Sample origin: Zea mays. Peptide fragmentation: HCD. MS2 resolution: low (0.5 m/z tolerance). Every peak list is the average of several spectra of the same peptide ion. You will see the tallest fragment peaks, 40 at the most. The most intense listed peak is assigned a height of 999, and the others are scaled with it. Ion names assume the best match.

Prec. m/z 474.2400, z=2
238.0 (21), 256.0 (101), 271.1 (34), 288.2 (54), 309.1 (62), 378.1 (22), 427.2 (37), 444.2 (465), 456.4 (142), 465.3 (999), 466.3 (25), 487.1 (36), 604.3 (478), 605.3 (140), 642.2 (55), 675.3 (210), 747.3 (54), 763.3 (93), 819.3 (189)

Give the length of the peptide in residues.
Its length is 9 residues.

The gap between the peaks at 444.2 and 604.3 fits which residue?
Difference 160.1, in line with cysteine (C) with carbamidomethylation (residue mass 160.0).

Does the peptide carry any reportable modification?
Yes. Modification entry: carbamidomethylation on C5.

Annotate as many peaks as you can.
ion	m/z
y2	288.2
y4	444.2
y5	604.3
y6	675.3
y8	819.3
y2-NH3	271.1
y4-NH3	427.2
b3-NH3	256.0
b5-NH3	487.1
b7-H2O	642.2
p-H2O^2	465.3
y5 13C	605.3

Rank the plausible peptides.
{"QGSAC(cam)VGLR": 0.99}

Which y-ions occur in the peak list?
y2, y4, y5, y6 and y8.

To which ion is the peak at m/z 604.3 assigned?
The signal at m/z 604.3 corresponds to y5, namely the last 5 residues (CVGLR), charge 1+.